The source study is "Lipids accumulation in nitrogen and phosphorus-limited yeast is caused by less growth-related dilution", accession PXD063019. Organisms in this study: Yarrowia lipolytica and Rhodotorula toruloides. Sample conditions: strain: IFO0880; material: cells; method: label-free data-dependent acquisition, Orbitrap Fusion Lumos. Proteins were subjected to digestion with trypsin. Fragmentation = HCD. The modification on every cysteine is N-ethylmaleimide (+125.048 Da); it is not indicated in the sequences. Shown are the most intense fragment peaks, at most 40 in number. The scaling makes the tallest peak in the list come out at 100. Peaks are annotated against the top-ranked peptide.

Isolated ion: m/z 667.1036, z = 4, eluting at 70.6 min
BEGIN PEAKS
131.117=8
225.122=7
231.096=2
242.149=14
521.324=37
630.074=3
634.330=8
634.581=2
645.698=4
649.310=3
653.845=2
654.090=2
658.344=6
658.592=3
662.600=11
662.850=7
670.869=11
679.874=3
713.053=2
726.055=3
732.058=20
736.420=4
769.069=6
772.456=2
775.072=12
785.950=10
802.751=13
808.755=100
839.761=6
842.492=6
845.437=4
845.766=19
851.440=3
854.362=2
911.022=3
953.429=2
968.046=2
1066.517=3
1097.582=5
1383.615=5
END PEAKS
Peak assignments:
* 772.456 = y8
* 521.324 = y10^2+
* 679.874 = y12^2+
* 736.420 = y13^2+
* 785.950 = y14^2+
* 842.492 = y15^2+
* 911.022 = y16^2+
* 968.046 = y17^2+
* 645.698 = y17^3+
* 713.053 = y19^3+
* 1097.582 = y20^2+
* 732.058 = y20^3+
* 775.072 = y21^3+
* 808.755 = y22^3+
* 851.440 = y23^3+
* 242.149 = b2
* 670.869 = y12-H2O^2+
* 225.122 = b2-NH3
* 662.600 = prec-H2O^4+
* 662.850 = prec-NH3^4+
* 231.096 = internal TE
Candidate: LQTEGSDNHLVLW[Oxidation]DLRPLGLTGSK
Confidence: 0.70
Close rivals: something unlisted (prob. 0.30)
Observed mass: 2664.385 Da